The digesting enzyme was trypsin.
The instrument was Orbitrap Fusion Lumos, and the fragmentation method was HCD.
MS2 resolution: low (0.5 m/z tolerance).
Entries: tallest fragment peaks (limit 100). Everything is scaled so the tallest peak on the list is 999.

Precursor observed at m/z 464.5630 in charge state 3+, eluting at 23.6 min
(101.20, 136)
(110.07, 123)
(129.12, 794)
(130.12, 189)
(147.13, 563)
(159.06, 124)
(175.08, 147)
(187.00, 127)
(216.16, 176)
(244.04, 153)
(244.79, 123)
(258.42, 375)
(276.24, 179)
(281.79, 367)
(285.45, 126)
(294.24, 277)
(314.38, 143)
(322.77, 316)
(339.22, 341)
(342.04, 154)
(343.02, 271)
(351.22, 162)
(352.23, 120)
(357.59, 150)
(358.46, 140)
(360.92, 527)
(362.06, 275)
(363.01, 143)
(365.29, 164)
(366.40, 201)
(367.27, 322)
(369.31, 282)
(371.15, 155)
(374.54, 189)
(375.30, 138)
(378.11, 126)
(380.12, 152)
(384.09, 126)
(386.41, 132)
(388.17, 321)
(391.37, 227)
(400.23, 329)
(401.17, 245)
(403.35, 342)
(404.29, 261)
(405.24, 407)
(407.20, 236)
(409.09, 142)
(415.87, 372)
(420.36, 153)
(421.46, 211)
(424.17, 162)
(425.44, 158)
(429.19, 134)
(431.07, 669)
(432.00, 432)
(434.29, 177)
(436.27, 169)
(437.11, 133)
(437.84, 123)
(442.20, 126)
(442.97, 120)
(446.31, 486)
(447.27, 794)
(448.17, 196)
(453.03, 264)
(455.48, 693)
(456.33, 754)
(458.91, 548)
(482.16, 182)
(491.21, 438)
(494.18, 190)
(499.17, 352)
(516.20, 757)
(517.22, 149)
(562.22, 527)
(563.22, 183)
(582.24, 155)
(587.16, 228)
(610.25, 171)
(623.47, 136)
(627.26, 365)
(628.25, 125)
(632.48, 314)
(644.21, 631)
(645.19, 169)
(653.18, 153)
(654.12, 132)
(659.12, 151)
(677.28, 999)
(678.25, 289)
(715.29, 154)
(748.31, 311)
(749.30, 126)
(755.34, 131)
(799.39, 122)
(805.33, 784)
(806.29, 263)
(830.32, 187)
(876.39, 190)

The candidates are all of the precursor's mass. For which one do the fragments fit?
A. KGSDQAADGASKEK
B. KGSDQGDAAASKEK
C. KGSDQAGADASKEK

Candidate C. b and y ions that find a matching peak: 19 for A, 16 for B and 26 for C.

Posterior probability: 99%
Assignments:
  147.13 y_1
  281.79 y_5++
  294.24 b_6++
  322.77 b_7++
  339.22 y_6++
  388.17 b_4
  403.35 y_8++
  415.87 b_9++ or b_13+++
  491.21 y_4
  499.17 b_5-NH3
  516.20 b_5
  517.22 b_5 M+1
  562.22 y_5
  563.22 y_5 M+1
  587.16 b_6
  623.47 b_13++ or y_13-H2O++
  632.48 y_13++
  644.21 b_7
  645.19 b_7 M+1
  677.28 y_6
  678.25 y_6 M+1
  715.29 b_8
  748.31 y_7
  749.30 y_7 M+1
  805.33 y_8
  806.29 y_8 M+1
  830.32 b_9
  876.39 y_9